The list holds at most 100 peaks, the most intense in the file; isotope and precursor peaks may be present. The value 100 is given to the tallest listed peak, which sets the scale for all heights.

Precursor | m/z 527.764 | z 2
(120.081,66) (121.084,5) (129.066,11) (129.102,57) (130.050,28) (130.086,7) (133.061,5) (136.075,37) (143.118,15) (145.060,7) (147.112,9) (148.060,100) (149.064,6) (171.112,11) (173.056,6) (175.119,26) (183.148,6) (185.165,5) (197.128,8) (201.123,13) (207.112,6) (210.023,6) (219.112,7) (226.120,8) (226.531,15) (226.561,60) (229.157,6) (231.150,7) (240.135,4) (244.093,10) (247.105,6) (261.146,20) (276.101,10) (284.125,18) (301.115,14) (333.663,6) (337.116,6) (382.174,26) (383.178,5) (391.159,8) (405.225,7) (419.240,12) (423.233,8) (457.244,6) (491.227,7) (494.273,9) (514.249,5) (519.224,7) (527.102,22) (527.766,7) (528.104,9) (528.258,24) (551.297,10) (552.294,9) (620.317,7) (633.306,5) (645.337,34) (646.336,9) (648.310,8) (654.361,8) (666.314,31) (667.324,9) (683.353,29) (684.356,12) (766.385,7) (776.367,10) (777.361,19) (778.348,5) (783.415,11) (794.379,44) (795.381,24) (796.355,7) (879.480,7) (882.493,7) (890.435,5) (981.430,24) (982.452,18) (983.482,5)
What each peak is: y1 +E (148.060) | y2 +L (261.146) | b3 +KFF (423.233) | b4 +A (494.273) | b5 +G (551.297) | b6 +D (666.314) | b6^2 (333.663) | b7 +Q (794.379) | y1-18 (130.050) | b3-18 (405.225) | b6-18 (648.310) | b7-18 (776.367) | b7-17 (777.361) | b8-17 (890.435) | a7 (766.385) | AGD internal (244.093) | GDQ internal (301.115) | FAGD internal (391.159) | imm F (120.081) | imm F iso1 (121.084) | y1 iso1 (149.064) | b6 iso1 (667.324) | b7 iso1 (795.381)
Leading candidate: KFFAGDQLE (confidence 0.99)
Intensity explained: 39%
Observed mass: 1053.513 Da
Stretches of unproven order: K1-F3

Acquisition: Source organism: Fervidobacterium changbaicum. Conditions of this sample: strain: CBS-1; genome: CP026721. enzyme=trypsin. Instrument of acquisition: Orbitrap Exploris 480.